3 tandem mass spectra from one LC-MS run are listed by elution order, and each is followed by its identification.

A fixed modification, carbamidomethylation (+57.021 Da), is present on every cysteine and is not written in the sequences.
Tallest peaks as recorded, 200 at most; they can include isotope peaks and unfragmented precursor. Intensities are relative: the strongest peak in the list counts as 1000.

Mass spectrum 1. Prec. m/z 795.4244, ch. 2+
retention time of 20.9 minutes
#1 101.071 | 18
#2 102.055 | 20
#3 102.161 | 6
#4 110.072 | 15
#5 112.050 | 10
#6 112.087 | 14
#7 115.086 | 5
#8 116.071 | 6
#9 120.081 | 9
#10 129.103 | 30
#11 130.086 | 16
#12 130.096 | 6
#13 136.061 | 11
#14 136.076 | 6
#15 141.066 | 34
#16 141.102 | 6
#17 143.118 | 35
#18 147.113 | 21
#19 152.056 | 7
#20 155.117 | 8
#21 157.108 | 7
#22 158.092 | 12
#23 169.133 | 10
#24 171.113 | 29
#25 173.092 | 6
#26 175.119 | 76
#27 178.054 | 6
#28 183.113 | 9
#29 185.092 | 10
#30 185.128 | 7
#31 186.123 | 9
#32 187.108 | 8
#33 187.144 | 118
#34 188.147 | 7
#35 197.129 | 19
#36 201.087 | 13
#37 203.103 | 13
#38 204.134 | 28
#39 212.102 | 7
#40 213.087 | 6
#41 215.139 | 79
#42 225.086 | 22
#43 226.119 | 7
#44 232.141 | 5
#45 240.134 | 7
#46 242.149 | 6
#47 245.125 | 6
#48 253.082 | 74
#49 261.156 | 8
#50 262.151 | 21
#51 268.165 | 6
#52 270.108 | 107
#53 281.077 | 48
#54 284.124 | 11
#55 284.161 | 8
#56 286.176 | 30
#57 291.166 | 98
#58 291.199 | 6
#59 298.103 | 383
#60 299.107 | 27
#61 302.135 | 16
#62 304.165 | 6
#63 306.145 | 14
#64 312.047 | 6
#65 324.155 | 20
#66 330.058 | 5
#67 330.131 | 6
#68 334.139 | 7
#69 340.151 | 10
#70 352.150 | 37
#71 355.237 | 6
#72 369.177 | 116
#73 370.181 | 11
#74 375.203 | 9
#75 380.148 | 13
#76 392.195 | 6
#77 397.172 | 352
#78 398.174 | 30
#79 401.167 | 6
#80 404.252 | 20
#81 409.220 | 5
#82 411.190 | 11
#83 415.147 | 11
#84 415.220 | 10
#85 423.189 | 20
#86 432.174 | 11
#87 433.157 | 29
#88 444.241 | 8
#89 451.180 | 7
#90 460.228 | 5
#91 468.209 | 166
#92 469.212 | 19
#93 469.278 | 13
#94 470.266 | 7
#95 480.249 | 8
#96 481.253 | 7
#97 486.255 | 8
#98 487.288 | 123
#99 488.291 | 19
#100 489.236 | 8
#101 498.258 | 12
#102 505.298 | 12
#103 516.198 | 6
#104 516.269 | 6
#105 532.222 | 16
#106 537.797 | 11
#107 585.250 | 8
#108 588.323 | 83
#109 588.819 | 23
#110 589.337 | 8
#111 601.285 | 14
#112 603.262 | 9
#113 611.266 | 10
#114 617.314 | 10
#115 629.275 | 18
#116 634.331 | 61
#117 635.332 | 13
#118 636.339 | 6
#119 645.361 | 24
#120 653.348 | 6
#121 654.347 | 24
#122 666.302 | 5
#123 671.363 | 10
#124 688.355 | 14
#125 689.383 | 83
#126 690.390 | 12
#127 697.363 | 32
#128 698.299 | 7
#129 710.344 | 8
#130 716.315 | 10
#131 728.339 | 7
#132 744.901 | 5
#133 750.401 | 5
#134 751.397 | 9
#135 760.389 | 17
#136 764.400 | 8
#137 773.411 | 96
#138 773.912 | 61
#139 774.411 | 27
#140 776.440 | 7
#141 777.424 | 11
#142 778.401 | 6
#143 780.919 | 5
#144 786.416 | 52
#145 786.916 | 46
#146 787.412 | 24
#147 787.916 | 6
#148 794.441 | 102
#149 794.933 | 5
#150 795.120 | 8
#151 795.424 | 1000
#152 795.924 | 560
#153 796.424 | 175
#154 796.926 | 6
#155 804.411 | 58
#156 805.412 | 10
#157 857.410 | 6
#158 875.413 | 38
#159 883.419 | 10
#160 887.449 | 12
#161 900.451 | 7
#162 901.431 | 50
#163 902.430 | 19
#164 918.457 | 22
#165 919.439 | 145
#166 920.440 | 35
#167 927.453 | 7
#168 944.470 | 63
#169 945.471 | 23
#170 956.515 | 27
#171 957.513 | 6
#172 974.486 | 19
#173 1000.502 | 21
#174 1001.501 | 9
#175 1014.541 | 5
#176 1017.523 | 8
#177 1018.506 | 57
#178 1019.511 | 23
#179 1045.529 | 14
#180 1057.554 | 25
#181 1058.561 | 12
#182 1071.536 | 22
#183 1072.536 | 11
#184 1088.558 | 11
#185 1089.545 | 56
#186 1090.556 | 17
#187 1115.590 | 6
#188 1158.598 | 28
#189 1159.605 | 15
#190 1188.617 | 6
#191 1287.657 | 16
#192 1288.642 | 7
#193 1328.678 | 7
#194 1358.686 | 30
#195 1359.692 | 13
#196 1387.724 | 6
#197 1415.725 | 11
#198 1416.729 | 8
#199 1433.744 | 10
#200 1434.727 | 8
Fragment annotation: imm(Q) 101.071, imm(E) 102.055, imm(R-NH3) 112.087, imm(F) 120.081, y1-H2O 157.108, y1-NH3 158.092, y1 175.119, a2 187.144, a2 13C 188.147, b2-H2O 197.129, b2 215.139, y2-NH3 245.125, y2 262.151, b3-H2O 268.165, internal AET-H2O 284.124, b3 286.176, internal AET 302.135, y3-NH3 392.195, y3 409.220, b4 415.220, b5-H2O 498.258, b5 516.269, y9 2+ 537.797, y10 2+ 588.323, y5 634.331, y5 13C 635.332, y5 13C2 636.339, y12 2+ 688.355, y13 2+ 744.901, y6-NH3 773.411, y6-NH3 13C 774.411, prec-H2O 2+ 786.416, prec-H2O 2+ 13C 786.916, prec-H2O 2+ 13C2 787.412, prec-H2O 2+ 13C3 787.916, prec 2+ 795.424, prec 2+ 13C 795.924, prec 2+ 13C2 796.424, prec 2+ 13C3 796.926, y7-NH3 887.449, y8-NH3 944.470, y8-NH3 13C 945.471, b9 956.515, b9 13C 957.513, y9-NH3 1057.554, y9-NH3 13C 1058.561, y10-NH3 1158.598, y10-NH3 13C 1159.605, y12-NH3 1358.686, y12-NH3 13C 1359.692, a13 1387.724, b13 1415.725, b13 13C 1416.729
Top hit: TLAETLGNRPQFSR (prob. 0.95)
PTMs: none; Elemental formula: C68H112N22O22; Error: +1.3 ppm; Bonds covered: 9 of 13; Precursor neutral mass: 1588.834 Da

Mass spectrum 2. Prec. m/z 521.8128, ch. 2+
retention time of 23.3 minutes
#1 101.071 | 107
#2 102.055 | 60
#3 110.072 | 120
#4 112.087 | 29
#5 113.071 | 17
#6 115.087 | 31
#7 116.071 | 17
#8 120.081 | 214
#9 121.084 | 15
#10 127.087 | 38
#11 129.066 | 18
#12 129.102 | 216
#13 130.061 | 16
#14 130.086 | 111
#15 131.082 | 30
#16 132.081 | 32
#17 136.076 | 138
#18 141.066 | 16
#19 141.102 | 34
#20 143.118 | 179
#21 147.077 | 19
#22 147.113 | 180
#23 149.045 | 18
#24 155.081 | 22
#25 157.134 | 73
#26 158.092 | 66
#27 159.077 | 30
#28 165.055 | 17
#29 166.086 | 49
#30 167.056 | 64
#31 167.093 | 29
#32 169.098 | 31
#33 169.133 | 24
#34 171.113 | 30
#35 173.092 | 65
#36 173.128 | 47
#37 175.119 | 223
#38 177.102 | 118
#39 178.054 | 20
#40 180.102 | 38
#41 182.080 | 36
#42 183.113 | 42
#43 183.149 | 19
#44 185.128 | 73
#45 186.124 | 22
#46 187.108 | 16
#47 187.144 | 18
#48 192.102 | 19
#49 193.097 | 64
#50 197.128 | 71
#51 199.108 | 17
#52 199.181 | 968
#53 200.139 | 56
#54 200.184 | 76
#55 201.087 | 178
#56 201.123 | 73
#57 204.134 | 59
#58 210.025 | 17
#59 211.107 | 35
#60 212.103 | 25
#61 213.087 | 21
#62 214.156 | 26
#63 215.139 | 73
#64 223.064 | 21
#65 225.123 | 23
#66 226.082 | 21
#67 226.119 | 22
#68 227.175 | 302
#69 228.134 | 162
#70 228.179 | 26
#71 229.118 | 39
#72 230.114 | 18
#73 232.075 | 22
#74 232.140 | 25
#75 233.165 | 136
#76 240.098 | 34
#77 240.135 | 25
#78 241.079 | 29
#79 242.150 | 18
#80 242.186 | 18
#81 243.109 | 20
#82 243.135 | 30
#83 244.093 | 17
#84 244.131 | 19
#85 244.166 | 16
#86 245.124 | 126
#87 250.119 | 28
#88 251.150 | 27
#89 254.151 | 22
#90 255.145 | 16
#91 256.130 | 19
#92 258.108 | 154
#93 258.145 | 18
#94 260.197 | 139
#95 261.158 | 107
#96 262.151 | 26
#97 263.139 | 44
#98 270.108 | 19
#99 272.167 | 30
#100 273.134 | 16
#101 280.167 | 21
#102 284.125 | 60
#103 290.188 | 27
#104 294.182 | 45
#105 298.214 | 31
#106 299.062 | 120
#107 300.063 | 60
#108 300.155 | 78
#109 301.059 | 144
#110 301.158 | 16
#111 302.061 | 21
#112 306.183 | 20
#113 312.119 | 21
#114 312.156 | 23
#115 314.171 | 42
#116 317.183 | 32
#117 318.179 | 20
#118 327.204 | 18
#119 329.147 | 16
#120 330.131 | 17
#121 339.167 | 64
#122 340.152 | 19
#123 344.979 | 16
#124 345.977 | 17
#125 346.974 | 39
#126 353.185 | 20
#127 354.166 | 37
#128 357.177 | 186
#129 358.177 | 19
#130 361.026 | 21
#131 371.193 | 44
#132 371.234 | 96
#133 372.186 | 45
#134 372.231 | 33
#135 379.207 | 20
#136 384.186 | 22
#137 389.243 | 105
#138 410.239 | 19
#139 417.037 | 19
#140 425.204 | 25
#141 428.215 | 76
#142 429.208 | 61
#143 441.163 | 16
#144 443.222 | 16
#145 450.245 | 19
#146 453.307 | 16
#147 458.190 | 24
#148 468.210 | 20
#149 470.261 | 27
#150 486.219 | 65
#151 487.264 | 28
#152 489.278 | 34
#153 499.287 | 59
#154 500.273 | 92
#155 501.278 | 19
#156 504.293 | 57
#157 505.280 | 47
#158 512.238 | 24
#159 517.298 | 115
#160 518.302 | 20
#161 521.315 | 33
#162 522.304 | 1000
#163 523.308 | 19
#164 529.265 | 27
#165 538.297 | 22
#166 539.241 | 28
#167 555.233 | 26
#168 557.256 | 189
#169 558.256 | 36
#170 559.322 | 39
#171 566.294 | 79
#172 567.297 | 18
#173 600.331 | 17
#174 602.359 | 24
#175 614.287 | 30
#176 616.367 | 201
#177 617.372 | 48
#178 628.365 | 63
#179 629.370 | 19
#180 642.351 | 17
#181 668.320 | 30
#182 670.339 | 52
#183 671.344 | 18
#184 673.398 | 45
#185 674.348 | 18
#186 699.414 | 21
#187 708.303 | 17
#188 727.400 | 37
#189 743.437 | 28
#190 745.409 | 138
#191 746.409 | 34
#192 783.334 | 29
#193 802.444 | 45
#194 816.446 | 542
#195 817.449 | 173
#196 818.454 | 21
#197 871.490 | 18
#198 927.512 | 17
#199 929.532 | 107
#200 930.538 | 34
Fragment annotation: imm(Q) 101.071, imm(E) 102.055, y1-H2O 129.102, y1-NH3 130.086, y1 147.113, a2 199.181, a2 13C 200.184, b2 227.175, b2 13C 228.179, y2-H2O 242.186, y2 260.197, b3 298.214, internal AEV 300.155, internal AEV 13C 301.158, internal LAE 314.171, internal EVQ-H2O 339.167, internal QEI-H2O 353.185, internal EVQ 357.177, internal EVQ 13C 358.177, internal QEI 371.193, y3 389.243, internal AEVQ 428.215, internal VQEI 470.261, internal EVQE 486.219, y4-H2O 499.287, y4-NH3 500.273, y4-NH3 13C 501.278, y4 517.298, y4 13C 518.302, y5 616.367, y5 13C 617.372, y6-H2O 727.400, y6 745.409, y6 13C 746.409, y7 816.446, y7 13C 817.449, y7 13C2 818.454, y8 929.532, y8 13C 930.538
Top hit: LLAEVQEIK (prob. 0.99)
PTMs: none; Elemental formula: C47H83N11O15; Error: +3.9 ppm; Bonds covered: 8 of 8; Precursor neutral mass: 1041.611 Da

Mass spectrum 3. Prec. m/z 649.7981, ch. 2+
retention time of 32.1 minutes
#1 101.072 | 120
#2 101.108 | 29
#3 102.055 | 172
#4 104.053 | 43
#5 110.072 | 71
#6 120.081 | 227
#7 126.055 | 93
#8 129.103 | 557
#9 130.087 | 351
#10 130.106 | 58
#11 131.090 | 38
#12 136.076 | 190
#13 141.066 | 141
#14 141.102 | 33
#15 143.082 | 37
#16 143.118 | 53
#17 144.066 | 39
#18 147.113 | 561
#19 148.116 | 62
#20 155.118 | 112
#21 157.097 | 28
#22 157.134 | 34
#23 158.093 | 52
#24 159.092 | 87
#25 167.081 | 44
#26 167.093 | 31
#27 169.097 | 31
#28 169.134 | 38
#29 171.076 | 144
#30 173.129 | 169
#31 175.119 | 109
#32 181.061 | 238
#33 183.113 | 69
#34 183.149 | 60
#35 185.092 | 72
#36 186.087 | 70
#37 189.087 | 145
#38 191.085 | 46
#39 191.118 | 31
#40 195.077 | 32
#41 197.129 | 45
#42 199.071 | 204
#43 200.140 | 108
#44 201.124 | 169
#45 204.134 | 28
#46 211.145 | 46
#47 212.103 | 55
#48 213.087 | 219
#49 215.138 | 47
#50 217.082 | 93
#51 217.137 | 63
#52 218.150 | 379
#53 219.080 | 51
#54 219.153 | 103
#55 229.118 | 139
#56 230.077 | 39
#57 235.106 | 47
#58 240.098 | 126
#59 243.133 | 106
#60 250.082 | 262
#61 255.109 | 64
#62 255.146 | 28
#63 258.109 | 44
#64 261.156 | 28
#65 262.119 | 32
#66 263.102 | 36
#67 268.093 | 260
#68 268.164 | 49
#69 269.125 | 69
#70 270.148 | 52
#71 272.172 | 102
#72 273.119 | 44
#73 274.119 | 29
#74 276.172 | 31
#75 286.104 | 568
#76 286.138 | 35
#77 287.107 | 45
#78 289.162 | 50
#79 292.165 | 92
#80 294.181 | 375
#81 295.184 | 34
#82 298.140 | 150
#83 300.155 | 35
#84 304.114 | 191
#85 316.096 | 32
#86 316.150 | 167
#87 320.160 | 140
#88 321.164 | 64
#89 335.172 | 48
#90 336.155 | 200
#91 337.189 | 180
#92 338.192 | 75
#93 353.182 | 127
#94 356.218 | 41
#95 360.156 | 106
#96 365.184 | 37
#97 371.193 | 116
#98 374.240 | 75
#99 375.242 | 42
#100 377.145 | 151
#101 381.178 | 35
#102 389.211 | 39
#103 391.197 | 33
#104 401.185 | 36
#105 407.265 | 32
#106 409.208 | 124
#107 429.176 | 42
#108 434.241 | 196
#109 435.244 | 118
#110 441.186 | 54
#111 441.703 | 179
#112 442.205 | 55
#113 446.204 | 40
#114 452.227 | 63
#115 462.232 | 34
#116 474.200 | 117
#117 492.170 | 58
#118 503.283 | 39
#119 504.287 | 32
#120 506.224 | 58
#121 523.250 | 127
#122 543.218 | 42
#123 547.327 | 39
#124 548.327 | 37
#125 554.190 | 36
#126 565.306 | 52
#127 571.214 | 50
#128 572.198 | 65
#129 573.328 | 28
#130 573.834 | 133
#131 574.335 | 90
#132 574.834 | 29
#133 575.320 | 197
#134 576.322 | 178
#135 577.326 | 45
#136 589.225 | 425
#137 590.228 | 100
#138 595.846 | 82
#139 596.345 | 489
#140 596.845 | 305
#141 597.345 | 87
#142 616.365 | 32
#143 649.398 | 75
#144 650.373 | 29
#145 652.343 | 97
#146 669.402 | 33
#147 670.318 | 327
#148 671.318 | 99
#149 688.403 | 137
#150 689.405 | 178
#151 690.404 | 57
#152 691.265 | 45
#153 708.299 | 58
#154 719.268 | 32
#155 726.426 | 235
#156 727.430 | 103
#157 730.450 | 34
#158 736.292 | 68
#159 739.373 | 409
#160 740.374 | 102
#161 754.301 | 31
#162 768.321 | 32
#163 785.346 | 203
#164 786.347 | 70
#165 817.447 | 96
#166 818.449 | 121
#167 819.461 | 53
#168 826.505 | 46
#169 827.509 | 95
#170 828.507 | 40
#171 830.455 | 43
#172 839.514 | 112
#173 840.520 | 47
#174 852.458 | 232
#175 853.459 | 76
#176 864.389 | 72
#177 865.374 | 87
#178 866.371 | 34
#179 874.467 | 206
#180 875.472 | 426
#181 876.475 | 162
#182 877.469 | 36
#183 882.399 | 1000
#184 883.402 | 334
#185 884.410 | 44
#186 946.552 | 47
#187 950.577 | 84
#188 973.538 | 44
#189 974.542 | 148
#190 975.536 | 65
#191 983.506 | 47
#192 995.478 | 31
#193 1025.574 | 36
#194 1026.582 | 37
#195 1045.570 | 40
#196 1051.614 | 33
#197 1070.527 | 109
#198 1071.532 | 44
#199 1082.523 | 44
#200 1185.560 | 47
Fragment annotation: imm(K) 101.108, a1 102.055, imm(F) 120.081, y1-H2O 129.103, y1-NH3 130.087, y1-H2O 13C 130.106, y1-NH3 13C 131.090, y1 147.113, y1 13C 148.116, a2 189.087, b2-H2O 199.071, b2 217.082, y2-H2O 276.172, b3-H2O 286.104, b3-H2O 13C 287.107, y2 294.181, y2 13C 295.184, b3 304.114, internal PDF 360.156, internal DFN 377.145, y3-H2O 391.197, y3 409.208, y7 2+ 441.703, y7 2+ 13C 442.205, internal PDFN 474.200, internal DFND 492.170, y4-NH3 506.224, y4 523.250, internal PDFND 589.225, internal PDFND 13C 590.228, y5 670.318, y5 13C 671.318, internal PDFNDF 736.292, y6-NH3 768.321, y6 785.346, y6 13C 786.347, y7-H2O 864.389, y7-NH3 865.374, y7-NH3 13C 866.371, y7 882.399, y7 13C 883.402, y7 13C2 884.410, y8 995.478, y9 1082.523
Top hit: ESSLPDFNDFK (prob. 0.99)
PTMs: none; Elemental formula: C58H83N13O21; Error: -0.8 ppm; Bonds covered: 9 of 10; Precursor neutral mass: 1297.582 Da

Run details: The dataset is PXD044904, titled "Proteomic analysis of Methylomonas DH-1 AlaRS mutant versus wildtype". This one is from Methylomonas sp. Cell lysate proteins (100 µg) in TEAB reduced with DTT, alkylated with IAA, trypsin-digested, desalted on Oasis HLB; nanoLC on PepMap C18 50 cm, 130 min gradient; Q Exactive Plus positive mode, data-dependent top 12. Sample details: strain: DH-1; material: cells; medium: nitrate mineral salts medium with 20% methane. Digest: trypsin. MS2 spectra: HCD, acquired on Q Exactive Plus.